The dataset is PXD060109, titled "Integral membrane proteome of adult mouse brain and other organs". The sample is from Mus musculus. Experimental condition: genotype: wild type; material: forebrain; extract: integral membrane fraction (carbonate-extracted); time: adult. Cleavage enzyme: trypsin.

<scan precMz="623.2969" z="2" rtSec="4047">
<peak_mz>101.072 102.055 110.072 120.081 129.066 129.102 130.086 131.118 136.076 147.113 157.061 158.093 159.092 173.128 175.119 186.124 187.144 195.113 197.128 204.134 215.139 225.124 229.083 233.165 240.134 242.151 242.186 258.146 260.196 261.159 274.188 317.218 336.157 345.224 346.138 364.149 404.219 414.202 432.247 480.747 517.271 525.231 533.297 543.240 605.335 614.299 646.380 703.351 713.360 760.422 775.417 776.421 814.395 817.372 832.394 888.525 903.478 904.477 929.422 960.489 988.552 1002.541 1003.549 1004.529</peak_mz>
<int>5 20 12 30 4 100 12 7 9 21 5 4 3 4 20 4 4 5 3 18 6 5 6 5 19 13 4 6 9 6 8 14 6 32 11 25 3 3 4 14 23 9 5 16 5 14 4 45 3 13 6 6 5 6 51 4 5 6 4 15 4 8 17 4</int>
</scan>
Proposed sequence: (+27.99)-GAEKEWGDGIR (85%) or something else (15%)
Modified residues: formylation on the N-terminus | Theoretical neutral mass: 1244.5786 Da | Precursor mass error: +0.5 ppm | Backbone bonds with an ion: 7 of 10 | Precursor neutral mass: 1244.579 Da
Annotation: y7 832.394, y6 703.351, y3 345.224, y5 517.271, imm(E) 102.055, y1 175.119, b5 543.240, y8 960.489, y8²⁺ 480.747, b5-H2O 525.231, b2 157.061, a2 129.066, y1-NH3 158.093, imm(W) 159.092, b4 414.202